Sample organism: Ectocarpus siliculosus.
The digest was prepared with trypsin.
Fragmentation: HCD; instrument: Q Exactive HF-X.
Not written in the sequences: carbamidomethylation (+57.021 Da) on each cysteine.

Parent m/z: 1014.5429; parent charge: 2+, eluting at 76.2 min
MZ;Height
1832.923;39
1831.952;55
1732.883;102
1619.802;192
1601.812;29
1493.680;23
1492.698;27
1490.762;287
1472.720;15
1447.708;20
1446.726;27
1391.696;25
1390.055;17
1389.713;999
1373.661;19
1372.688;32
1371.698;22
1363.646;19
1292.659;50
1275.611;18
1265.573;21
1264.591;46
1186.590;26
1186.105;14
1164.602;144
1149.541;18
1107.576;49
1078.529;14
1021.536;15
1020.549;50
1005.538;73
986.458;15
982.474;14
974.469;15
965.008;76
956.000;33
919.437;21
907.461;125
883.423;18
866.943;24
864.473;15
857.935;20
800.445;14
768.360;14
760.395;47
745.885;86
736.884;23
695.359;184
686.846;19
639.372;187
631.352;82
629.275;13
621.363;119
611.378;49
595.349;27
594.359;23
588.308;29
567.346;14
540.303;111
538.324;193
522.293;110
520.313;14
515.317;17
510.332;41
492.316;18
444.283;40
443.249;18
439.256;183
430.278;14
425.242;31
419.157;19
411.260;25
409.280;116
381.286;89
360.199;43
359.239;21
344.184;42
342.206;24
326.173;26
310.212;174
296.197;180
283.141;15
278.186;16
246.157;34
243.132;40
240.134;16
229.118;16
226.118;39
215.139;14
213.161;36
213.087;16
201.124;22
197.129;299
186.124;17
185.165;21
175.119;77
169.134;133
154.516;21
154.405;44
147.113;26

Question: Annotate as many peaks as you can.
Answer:
m/z 175.119: y1 +R
m/z 246.157: y2 +A
m/z 359.239: y3 +I
m/z 430.278: y4 +A
m/z 631.352: y6 +SN
m/z 760.395: y7 +E
m/z 907.461: y8 +F
m/z 1020.549: y9 +I
m/z 1107.576: y10 +S
m/z 1164.602: y11 +G
m/z 1292.659: y12 +Q
m/z 1389.713: y13 +P
m/z 695.359: y13++
m/z 1490.762: y14 +T
m/z 745.885: y14++
m/z 1619.802: y15 +E
m/z 1732.883: y16 +L
m/z 866.943: y16++
m/z 1831.952: y17 +V
m/z 965.008: y18++ +P
m/z 197.129: b2 +VP
m/z 296.197: b3 +V
m/z 409.280: b4 +L
m/z 538.324: b5 +E
m/z 639.372: b6 +T
m/z 1371.698: y13-H2O
m/z 1372.688: y13-NH3
m/z 686.846: y13-NH3++
m/z 736.884: y14-H2O++
m/z 857.935: y16-H2O++
m/z 956.000: y18-H2O++
m/z 278.186: b3-H2O
m/z 520.313: b5-H2O
m/z 621.363: b6-H2O
m/z 169.134: a2
m/z 381.286: a4
m/z 510.332: a5
m/z 611.378: a6
m/z 1005.538: precursor-H2O++
m/z 185.165: int. VL-CO
m/z 201.124: int. SI
m/z 213.161: int. VL
m/z 215.139: int. LE-CO
m/z 226.118: int. PQ
m/z 243.132: int. LE
m/z 283.141: int. PQG
m/z 310.212: int. PVL
m/z 326.173: int. LET-H2O
m/z 344.184: int. LET
m/z 439.256: int. PVLE
m/z 443.249: int. VLET
m/z 540.303: int. PVLET

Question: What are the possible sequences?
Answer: VPVLETPQGSIFESNAIAR
Estimated probability: 99%
Also possible: none found

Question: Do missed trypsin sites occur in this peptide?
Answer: No site was missed.

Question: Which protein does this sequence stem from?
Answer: Eukaryotic elongation factor-1 B gamma (EEF1Bgamma, D7G6C4), residues 53 to 71.